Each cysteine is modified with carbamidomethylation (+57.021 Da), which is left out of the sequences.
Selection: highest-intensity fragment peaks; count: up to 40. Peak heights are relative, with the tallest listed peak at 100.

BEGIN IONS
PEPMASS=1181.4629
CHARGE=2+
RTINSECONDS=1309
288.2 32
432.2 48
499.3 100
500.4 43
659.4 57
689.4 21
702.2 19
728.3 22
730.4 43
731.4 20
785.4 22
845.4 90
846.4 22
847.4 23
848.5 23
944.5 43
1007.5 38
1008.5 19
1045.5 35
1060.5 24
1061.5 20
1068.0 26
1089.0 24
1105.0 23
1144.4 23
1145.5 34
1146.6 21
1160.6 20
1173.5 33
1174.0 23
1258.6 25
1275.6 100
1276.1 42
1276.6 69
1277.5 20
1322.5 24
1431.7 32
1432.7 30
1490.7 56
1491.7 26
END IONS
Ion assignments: y(3)+ +CPR 432.2 | y(7)+ 847.4 | y(8)+ +C 1007.5 | y(9)+ +H 1144.4 | y(12)++ +DFY 785.4 | b(6)-NH3+ 689.4 | y(8)+ isotope 1008.5
Peptide: LDYENASDFYHCGNEDCPR
Certainty: 0.90
PTMs: only the fixed ones | Chemical formula: C98H136N28O37S2 | Precursor neutral mass: 2360.911 Da

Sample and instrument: Sample from Nitrosopumilus maritimus SCM1. Recorded for this sample: strain: SCM1; material: whole cells; medium: trace metal clean medium with 1 mM ammonia. For digestion, trypsin was used. Acquisition instrument: Orbitrap Fusion. Low-resolution MS/MS; allow 0.5 m/z on fragment masses.